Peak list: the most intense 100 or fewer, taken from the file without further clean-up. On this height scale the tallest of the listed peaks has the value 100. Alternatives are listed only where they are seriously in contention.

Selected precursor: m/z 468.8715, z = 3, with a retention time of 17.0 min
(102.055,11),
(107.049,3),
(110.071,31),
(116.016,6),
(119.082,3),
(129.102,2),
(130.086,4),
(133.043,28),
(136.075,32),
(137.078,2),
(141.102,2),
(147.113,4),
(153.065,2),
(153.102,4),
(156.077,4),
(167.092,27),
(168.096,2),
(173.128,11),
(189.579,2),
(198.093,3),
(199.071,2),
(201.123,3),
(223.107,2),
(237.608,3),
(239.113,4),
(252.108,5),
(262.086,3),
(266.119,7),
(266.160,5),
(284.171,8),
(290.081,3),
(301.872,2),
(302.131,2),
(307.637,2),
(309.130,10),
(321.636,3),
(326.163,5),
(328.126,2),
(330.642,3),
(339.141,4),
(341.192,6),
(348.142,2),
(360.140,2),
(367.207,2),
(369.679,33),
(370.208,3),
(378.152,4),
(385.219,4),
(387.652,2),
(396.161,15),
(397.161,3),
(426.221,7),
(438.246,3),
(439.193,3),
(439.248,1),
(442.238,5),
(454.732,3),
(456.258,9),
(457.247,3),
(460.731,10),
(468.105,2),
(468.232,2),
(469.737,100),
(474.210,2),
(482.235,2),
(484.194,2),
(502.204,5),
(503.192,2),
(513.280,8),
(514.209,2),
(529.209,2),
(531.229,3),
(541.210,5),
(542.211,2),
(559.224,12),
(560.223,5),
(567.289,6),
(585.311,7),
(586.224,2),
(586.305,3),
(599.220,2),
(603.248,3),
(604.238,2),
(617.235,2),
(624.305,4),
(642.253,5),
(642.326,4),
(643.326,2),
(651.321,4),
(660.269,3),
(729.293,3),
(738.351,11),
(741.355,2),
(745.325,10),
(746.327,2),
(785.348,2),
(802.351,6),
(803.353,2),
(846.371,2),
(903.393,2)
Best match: [Carbamidomethyl]-HNSYTC[Carbamidomethyl]EATHK
Match confidence: 0.80
Also possible: H[Carbamidomethyl]NSYTC[Carbamidomethyl]EATHK (prob. 0.10)
Ions assigned, assuming the first:
y1 147.113
y2 284.171
y3 385.219
y4 456.258
y6 745.325
y7 846.371
b2 309.130
b3 396.161
b4 559.224
b5 660.269
b5++ 330.642
y1-H2O 129.102
y1-NH3 130.086
y2-H2O 266.160
y3-H2O 367.207
y4-H2O 438.246
y5-H2O 567.289
b3-H2O 378.152
b3-H2O++ 189.579
b4-H2O 541.210
b5-H2O 642.253
b5-H2O++ 321.636
a1 167.092
a4 531.229
TH internal 239.113
TC[Carbamidomethyl] internal 262.086
C[Carbamidomethyl]E internal 290.081
EATH internal 439.193
E immonium 102.055
H immonium 110.071
C(cam) immonium 133.043
Y immonium 136.075
Y immonium M+1 137.078
a1 M+1 168.096
b3 M+1 397.161
y4-H2O M+1 439.248
b4-H2O M+1 542.211
b4 M+1 560.223
y6 M+1 746.327

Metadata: Protease: trypsin. Recorded with HCD fragmentation (instrument: Q Exactive).